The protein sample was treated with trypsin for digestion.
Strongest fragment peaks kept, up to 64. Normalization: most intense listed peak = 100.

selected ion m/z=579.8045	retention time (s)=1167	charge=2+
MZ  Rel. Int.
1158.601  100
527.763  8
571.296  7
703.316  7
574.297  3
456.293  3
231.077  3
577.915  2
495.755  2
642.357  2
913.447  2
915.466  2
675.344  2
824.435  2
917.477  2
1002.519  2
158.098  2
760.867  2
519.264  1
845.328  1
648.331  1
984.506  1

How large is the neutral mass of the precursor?
1157.594 Da, obtained as 2 × (m/z − 1.00728).

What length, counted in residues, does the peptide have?
Number of residues: 10.

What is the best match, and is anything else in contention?
RSC[Carbamidomethyl]LGEPLAR, 0.99

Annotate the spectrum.
456.293: y4, 571.296: p-NH3 2+, 642.357: y6, 703.316: b6, 913.447: b8, 915.466: y8, 984.506: b9, 1002.519: y9, 1158.601: p

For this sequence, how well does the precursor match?
Calc. m/z 579.8060, error -2.7 ppm.